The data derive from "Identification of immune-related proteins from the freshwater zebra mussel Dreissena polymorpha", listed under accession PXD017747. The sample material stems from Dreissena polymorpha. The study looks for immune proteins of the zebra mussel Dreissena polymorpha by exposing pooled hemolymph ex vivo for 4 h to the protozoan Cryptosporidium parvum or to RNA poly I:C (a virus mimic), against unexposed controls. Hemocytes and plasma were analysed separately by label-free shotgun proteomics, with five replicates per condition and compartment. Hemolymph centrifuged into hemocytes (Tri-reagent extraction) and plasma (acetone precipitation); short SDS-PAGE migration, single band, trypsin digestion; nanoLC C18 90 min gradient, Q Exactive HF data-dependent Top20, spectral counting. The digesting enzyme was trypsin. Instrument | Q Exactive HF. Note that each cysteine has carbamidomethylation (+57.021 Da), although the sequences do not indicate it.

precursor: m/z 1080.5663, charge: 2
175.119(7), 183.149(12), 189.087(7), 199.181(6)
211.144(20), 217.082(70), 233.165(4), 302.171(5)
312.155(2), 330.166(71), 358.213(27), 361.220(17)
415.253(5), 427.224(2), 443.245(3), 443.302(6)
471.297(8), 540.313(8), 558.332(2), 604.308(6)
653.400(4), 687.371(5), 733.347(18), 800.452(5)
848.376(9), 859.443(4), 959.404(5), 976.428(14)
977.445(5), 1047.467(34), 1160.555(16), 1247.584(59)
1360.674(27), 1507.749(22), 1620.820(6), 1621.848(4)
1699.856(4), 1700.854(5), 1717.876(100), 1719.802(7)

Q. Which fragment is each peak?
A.
| m/z | ion |
|---|---|
| 175.119 | y1 |
| 361.220 | y3 |
| 604.308 | y5 |
| 733.347 | y6 |
| 848.376 | y7 |
| 976.428 | y8 |
| 1047.467 | y9 |
| 1160.555 | y10 |
| 1247.584 | y11 |
| 1360.674 | y12 |
| 1507.749 | y13 |
| 1620.820 | y14 |
| 1717.876 | y15 |
| 859.443 | y15^2 |
| 217.082 | b2 |
| 330.166 | b3 |
| 443.245 | b4 |
| 800.452 | b7 |
| 959.404 | y8-17 |
| 1699.856 | y15-18 |
| 1700.854 | y15-17 |
| 312.155 | b3-18 |
| 189.087 | a2 |
| 302.171 | a3 |
| 415.253 | a4 |
| 183.149 | internal-IP-28 |
| 211.144 | internal-IP |
| 358.213 | internal-PLF |
| 471.297 | internal-IPLF |
| 558.332 | internal-PLFIS |

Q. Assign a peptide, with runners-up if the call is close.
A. SELIPLFISLAQDEQDSVR - 0.99

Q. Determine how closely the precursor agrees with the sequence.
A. Error +3.3 ppm vs. calculated m/z 1080.5628.

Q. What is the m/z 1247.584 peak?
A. The peak at m/z 1247.584 belongs to y11, i.e. the last 11 residues (SLAQDEQDSVR), charge 1+.